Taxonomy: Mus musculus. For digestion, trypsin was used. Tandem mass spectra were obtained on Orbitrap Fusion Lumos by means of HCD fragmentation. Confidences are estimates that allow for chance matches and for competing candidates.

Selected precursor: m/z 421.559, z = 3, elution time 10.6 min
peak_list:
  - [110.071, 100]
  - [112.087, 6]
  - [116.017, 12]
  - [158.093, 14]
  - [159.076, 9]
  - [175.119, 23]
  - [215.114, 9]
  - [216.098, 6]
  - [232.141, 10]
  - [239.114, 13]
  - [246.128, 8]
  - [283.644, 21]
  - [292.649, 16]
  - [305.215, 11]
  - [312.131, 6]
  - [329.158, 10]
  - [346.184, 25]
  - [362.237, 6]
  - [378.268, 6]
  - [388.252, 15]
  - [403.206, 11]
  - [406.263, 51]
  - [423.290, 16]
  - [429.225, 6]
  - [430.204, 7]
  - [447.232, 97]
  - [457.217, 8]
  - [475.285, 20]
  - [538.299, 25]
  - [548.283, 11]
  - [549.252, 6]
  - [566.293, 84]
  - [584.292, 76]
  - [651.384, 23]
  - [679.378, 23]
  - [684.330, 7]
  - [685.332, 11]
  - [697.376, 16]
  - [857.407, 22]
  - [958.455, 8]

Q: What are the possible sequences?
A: [+304.2071]-TC[+57.0215]IHTNGR (very high)

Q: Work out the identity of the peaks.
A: 110.071 imm H, 112.087 imm R-NH3, 158.093 y1-NH3+, 175.119 y1+, 215.114 y2-NH3+, 216.098 int. TN, 232.141 y2+, 239.114 int. HT, 283.644 y5-H2O++, 292.649 y5++, 305.215 cleaved tag, 329.158 y3-NH3+, 346.184 y3+, 378.268 a1+, 406.263 b1+, 429.225 y4-H2O+, 430.204 y4-NH3+, 447.232 y4+, 538.299 a2+, 548.283 b2-H2O+, 566.293 b2+, 584.292 y5+, 651.384 a3+, 679.378 b3+, 697.376 y6+, 857.407 y7+